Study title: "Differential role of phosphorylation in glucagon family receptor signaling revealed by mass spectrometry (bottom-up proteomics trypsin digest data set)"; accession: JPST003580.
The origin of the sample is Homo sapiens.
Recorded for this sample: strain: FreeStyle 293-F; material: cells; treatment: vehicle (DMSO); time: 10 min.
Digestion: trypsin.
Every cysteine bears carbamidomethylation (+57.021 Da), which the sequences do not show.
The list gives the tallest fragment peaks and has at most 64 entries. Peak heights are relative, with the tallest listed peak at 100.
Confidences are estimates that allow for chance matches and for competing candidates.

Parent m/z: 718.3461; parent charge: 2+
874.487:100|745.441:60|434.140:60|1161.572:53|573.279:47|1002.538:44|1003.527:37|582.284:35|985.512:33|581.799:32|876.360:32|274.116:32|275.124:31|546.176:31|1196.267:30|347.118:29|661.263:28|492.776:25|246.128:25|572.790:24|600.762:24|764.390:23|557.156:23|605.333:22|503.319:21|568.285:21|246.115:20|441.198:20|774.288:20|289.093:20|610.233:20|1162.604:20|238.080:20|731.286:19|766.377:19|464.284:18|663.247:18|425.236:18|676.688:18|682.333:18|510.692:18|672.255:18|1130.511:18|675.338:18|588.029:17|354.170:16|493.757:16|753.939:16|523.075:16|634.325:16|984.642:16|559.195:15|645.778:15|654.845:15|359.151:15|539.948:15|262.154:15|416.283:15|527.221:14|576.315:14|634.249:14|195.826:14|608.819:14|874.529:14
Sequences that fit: {"SWCQEELSVAVK": "very high"}
Modifications: only the fixed ones
Monoisotopic mass: 1434.6813 Da
Mass error: -2.6 ppm
Matched intensity: 33%
Bond coverage: 6 of 11
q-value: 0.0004
Species: Homo sapiens
Residues whose order the peaks leave open: S1-W2, E6-L7, V9-K12
Ion assignments:
416.283,y4
503.319,y5
745.441,y7
874.487,y8
1002.538,y9
581.799,y10++
274.116,b2
434.140,b3
985.512,y9-NH3
492.776,y9-H2O++
572.790,y10-H2O++
573.279,y10-NH3++
246.128,a2